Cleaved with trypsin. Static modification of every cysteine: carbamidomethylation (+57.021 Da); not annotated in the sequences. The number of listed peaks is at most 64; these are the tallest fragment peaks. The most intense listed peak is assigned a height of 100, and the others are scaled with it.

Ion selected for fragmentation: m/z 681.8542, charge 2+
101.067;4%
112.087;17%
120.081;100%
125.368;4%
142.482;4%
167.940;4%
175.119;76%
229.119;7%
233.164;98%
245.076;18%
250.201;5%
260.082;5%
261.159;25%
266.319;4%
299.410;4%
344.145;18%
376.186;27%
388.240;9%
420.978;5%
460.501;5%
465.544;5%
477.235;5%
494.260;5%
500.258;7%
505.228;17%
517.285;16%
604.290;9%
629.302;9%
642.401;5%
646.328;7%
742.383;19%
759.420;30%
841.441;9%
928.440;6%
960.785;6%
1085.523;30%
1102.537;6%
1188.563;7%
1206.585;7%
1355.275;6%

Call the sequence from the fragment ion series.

Precursor m/z = 681.8542, charge = 2+, neutral mass = 1361.694 Da.

y ions read from the C-terminal end; the starting point is water plus a proton (19.018):
y1 175.119: +156.101 = R
y3 388.240: +213.121 = maybe G + R, or N + V; order not shown
y4 517.285: +129.045 = E
y5 646.328: +129.043 = E
y6 759.420: +113.092 = L/I
Gap between the last y ion and the whole peptide (MH+): 603.28 = a gap, left open

b ladder, starting at 1.007 for a proton, read from the N-terminus:
b2 261.159: +260.152 = maybe F + L/I; order not shown
b3 376.186: +115.027 = D
b4 505.228: +129.042 = E
b5 604.290: +99.062 = V

Together the steps give <gap 260.152>DEVLEE<gap 213.121>R, with each open stretch written as its mass. L = Leu or Ile.

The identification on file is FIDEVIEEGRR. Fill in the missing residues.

FI weighs 260.152, for the gap of 260.152.
GR weighs 213.123, for the gap of 213.121.
Whole peptide: calculated 1361.694 Da, measured 1361.694.

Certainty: confident, 99%
Peak identities: 175.119 = y1+ | 388.240 = y3+ | 517.285 = y4+ | 646.328 = y5+ | 759.420 = y6+ | 494.260 = y8++ | 1102.537 = y9+ | 261.159 = b2+ | 376.186 = b3+ | 505.228 = b4+ | 604.290 = b5+ | 500.258 = y4-NH3+ | 629.302 = y5-NH3+ | 742.383 = y6-NH3+ | 841.441 = y7-NH3+ | 1085.523 = y9-NH3+ | 233.164 = a2+ | 477.235 = a4+ | 229.119 = internal ID | 245.076 = internal DE | 344.145 = internal DEV | 112.087 = imm(R-NH3) | 120.081 = imm(F)